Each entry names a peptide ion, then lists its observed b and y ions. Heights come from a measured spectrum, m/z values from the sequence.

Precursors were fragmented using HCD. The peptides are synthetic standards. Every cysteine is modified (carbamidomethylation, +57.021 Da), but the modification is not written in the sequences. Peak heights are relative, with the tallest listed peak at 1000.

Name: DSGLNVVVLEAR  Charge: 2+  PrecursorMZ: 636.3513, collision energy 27
175.12|30 = y1, 203.07|40 = b2, 246.16|120 = y2,
260.09|170 = b3, 373.17|160 = b4, 375.20|140 = y3,
487.21|140 = b5, 488.28|240 = y4, 586.28|250 = b6,
587.35|480 = y5, 685.35|70 = b7, 686.42|1000 = y6,
784.42|30 = b8, 785.49|320 = y7, 899.53|610 = y8,
1012.61|30 = y9, 1069.64|50 = y10

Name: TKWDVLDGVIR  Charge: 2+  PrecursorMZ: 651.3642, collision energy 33
175.12|120 = y1, 230.15|340 = b2, 288.20|20 = y2,
416.23|140 = b3, 444.29|350 = y4, 531.26|50 = b4,
559.32|120 = y5, 564.31|90 = b10^2, 600.84|90 = y10^2,
630.32|40 = b5, 672.40|240 = y6, 743.41|10 = b6,
771.47|270 = y7, 858.44|10 = b7, 886.50|460 = y8,
1072.58|1000 = y9

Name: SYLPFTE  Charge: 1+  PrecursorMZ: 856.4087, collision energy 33
148.06|40 = y1, 249.11|420 = y2, 251.10|310 = b2,
364.19|100 = b3, 396.18|150 = y3, 461.24|30 = b4,
493.23|1000 = y4, 606.31|140 = y5

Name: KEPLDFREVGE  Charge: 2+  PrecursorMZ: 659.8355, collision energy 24
148.06|40 = y1, 205.08|80 = y2, 258.14|210 = b2,
304.15|20 = y3, 468.28|30 = b4, 508.26|20 = b8^2,
531.27|910 = y9^2, 557.80|130 = b9^2, 583.31|130 = b5,
586.31|50 = b10^2, 589.29|30 = y5, 595.79|110 = y10^2,
736.36|250 = y6, 851.39|120 = y7, 964.47|40 = y8,
1061.53|1000 = y9, 1190.57|140 = y10

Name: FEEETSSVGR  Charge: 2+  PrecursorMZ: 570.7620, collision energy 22
175.12|20 = y1, 232.14|160 = y2, 277.12|960 = b2,
303.66|10 = y6^2, 331.21|70 = y3, 406.16|220 = b3,
418.24|150 = y4, 432.71|80 = y8^2, 497.23|50 = y9^2,
505.27|300 = y5, 535.20|160 = b4, 606.32|430 = y6,
636.25|70 = b5, 723.28|20 = b6, 735.36|340 = y7,
864.41|1000 = y8, 993.45|90 = y9

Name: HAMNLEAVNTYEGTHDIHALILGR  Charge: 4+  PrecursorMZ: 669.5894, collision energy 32
175.12|90 = y1, 209.10|280 = b2, 232.14|130 = y2,
284.14|50 = b5^2, 340.14|120 = b3, 345.22|240 = y3,
348.66|320 = b6^2, 384.18|250 = b7^2, 390.25|140 = y7^2,
433.71|60 = b8^2, 434.91|20 = y12^3, 446.79|150 = y8^2,
454.19|330 = b4, 458.31|250 = y4, 477.93|10 = y13^3,
504.30|30 = y9^2, 541.26|160 = b10^2, 565.97|60 = y15^3,
567.27|550 = b5, 571.39|290 = y5, 572.83|260 = y10^2,
603.98|40 = y16^3, 623.36|100 = y11^2, 637.00|10 = y17^3,
642.43|480 = y6, 651.87|510 = y12^2, 678.64|20 = b18^3,
696.31|620 = b6, 702.32|20 = b19^3, 716.39|520 = y13^2,
767.35|1000 = b7, 779.49|360 = y7, 797.92|620 = y14^2,
848.44|400 = y15^2, 866.42|330 = b8, 892.39|60 = b16^2,
892.57|210 = y8, 905.47|460 = y16^2, 948.93|20 = b17^2,
955.00|90 = y17^2, 980.46|100 = b9, 990.52|90 = y18^2,
1007.60|190 = y9, 1017.46|10 = b18^2, 1055.04|20 = y19^2,
1081.51|50 = b10, 1144.66|90 = y10, 1245.71|20 = y11,
1302.73|70 = y12, 1431.77|40 = y13, 1594.83|10 = y14

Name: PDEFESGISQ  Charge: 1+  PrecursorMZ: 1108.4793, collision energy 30
147.08|70 = y1, 213.09|410 = b2, 234.11|370 = y2,
342.13|1000 = b3, 347.19|40 = y3, 489.20|640 = b4,
491.25|90 = y5, 618.24|600 = b5, 705.27|240 = b6,
762.29|670 = b7, 875.38|270 = b8, 962.41|110 = b9

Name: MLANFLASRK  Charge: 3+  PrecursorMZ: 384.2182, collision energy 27
147.11|40 = y1, 231.15|30 = y4^2, 245.13|100 = b2,
287.69|20 = y5^2, 316.17|30 = b3, 361.22|100 = y6^2,
390.25|170 = y3, 418.24|230 = y7^2, 430.21|80 = b4,
453.76|450 = y8^2, 461.28|1000 = y4, 510.30|300 = y9^2,
574.37|390 = y5, 577.28|80 = b5, 721.44|200 = y6,
835.48|120 = y7, 906.52|40 = y8

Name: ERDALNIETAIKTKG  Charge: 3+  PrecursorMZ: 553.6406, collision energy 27
204.13|50 = y2, 273.68|20 = y5^2, 293.15|20 = b5^2,
305.18|90 = y3, 309.20|70 = y6^2, 350.17|230 = b6^2,
359.73|240 = y7^2, 401.18|10 = b3, 406.72|190 = b7^2,
424.25|120 = y8^2, 433.28|160 = y4, 471.24|80 = b8^2,
472.22|90 = b4, 480.79|100 = y9^2, 521.76|90 = b9^2,
537.81|40 = y10^2, 546.36|260 = y5, 585.30|250 = b5,
617.40|240 = y6, 687.39|20 = y13^2, 699.34|1000 = b6,
718.45|620 = y7, 728.39|30 = b13^2, 812.43|310 = b7,
847.49|300 = y8, 941.47|140 = b8, 960.57|40 = y9,
1042.52|20 = b9, 1113.55|30 = b10, 1226.64|10 = b11

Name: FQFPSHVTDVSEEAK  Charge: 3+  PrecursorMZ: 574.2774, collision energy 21
218.15|20 = y2, 276.13|350 = b2, 372.68|30 = b6^2,
422.21|30 = b7^2, 423.20|50 = b3, 557.77|10 = y10^2,
563.27|30 = y5, 601.29|20 = y11^2, 649.81|260 = y12^2,
723.35|1000 = y13^2, 777.36|20 = y7, 787.38|40 = y14^2,
878.41|50 = y8, 977.48|10 = y9

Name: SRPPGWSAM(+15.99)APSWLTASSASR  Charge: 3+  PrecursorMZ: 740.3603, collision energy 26
175.12|80 = y1, 244.14|100 = b2, 333.19|50 = y3,
420.22|140 = y4, 489.75|30 = y9^2, 493.73|230 = b9^2,
507.25|280 = y5, 529.25|280 = b10^2, 577.77|50 = b11^2,
578.29|350 = y6, 581.80|340 = y11^2, 617.31|40 = y12^2,
621.29|60 = b12^2, 679.34|1000 = y7, 681.35|90 = b6,
690.83|30 = y13^2, 714.33|130 = b13^2, 768.38|70 = b7,
770.87|230 = b14^2, 792.42|390 = y8, 821.40|80 = b15^2,
839.42|160 = b8, 978.50|150 = y9, 986.45|180 = b9,
988.47|70 = y19^2, 1057.49|440 = b10, 1065.53|120 = y10,
1066.52|60 = y20^2, 1154.54|30 = b11, 1162.59|460 = y11,
1233.62|50 = y12, 1241.57|100 = b12, 1427.65|50 = b13

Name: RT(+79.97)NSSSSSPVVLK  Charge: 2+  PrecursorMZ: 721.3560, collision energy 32
147.11|600 = y1, 260.20|980 = y2, 338.12|280 = b2,
359.27|490 = y3, 444.17|30 = b8^2, 458.33|40 = y4,
492.69|300 = b9^2, 539.20|40 = b4, 542.23|260 = b10^2,
555.39|220 = y5, 591.76|100 = b11^2, 626.23|40 = b5,
642.42|40 = y6, 648.30|20 = b12^2, 729.45|40 = y7,
800.29|60 = b7, 816.48|20 = y8, 887.33|400 = b8,
903.51|60 = y9, 990.55|70 = y10, 1083.45|1000 = b10,
1104.59|210 = y11, 1182.52|680 = b11, 1295.60|270 = b12

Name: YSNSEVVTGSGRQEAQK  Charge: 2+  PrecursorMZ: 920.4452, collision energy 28
147.11|50 = y1, 275.17|170 = y2, 346.21|260 = y3,
365.15|50 = b3, 452.18|50 = b4, 475.25|60 = y4,
580.80|60 = y11^2, 581.22|230 = b5, 630.34|60 = y12^2,
680.29|280 = b6, 738.38|190 = y14^2, 779.36|160 = b7,
783.36|80 = b15^2, 795.40|370 = y15^2, 816.43|70 = y7,
838.91|170 = y16^2, 847.39|220 = b16^2, 880.40|50 = b8,
960.49|700 = y9, 1061.53|1000 = y10, 1160.60|680 = y11,
1259.67|350 = y12, 1388.71|70 = y13, 1494.68|170 = b14,
1565.72|60 = b15